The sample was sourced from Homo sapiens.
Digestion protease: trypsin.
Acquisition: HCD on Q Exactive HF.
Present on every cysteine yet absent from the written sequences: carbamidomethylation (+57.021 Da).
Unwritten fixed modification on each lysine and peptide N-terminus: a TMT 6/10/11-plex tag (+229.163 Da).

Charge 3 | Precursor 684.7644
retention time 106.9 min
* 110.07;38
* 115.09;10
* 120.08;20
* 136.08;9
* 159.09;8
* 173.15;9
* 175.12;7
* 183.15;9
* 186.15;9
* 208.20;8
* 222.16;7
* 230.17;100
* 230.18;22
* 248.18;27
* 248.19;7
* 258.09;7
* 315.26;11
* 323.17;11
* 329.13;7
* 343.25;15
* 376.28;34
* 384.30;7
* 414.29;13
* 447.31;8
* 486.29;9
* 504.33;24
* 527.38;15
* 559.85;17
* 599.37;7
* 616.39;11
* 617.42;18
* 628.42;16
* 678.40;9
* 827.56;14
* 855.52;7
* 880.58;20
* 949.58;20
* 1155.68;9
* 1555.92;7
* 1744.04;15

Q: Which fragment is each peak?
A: 230.17 -> tag ion | 315.26 -> a1 | 329.13 -> internal PCA | 343.25 -> b1 | 376.28 -> y1 | 414.29 -> b2 | 447.31 -> y2 | 504.33 -> y3 | 527.38 -> b3 | 617.42 -> y4 | 628.42 -> b4 | 827.56 -> y6 | 855.52 -> y14++ | 880.58 -> b6-NH3 | 1155.68 -> y9

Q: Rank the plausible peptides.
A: LALTLRPCAPILGAK (prob. 99%)

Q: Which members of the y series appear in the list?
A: y1, y2, y3, y4, y6, y9 and y14.

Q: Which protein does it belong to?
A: DNA polymerase delta catalytic subunit (POLD1, P28340), residues 353 to 367.

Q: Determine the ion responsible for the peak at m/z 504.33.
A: Peak at m/z 504.33, assigned y3: the last 3 residues (GAK), charge 1+.